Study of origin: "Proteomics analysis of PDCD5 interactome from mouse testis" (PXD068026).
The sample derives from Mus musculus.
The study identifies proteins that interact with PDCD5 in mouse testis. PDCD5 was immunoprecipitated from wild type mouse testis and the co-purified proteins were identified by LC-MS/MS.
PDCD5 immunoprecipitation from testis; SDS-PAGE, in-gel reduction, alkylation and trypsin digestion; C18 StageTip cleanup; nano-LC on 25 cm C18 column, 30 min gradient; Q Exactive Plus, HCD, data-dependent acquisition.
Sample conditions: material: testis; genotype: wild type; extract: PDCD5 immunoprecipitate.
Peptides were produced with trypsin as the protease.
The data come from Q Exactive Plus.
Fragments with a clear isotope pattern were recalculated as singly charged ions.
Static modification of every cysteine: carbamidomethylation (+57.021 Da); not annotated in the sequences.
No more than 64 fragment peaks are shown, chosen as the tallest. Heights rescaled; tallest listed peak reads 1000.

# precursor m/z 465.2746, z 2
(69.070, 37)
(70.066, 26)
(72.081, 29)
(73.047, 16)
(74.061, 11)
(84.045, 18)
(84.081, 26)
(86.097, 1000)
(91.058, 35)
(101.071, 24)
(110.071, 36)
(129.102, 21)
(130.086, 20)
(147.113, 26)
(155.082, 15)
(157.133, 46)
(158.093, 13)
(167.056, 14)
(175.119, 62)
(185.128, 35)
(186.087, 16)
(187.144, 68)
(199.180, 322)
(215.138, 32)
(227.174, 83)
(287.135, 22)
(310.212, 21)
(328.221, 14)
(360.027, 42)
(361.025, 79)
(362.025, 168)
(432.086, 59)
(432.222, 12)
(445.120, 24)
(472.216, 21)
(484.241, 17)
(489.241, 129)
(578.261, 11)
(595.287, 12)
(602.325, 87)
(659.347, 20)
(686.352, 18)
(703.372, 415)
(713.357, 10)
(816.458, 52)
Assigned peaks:
mz,ion
175.119,y1
432.222,y3
489.241,y4
602.325,y5
703.372,y6
816.458,y7
227.174,b2
328.221,b3
158.093,y1-NH3
287.135,y2-NH3
472.216,y4-NH3
686.352,y6-NH3
310.212,b3-H2O
199.180,a2
186.087,internal-GQ
187.144,internal-IT-CO
215.138,internal-IT
74.061,imm T
84.045,imm E-H2O
86.097,imm L/I
101.071,imm Q
Candidate: IITIGQER
Estimated confidence: 0.99
PTMs: none
Molecular formula: C40H72N12O13
Precursor mass error: +0.5 ppm
Bonds covered: 6 of 7
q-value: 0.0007
Organism: Mus musculus
Precursor neutral mass: 928.535 Da
Order not fixed by the main ion series: Q6-E7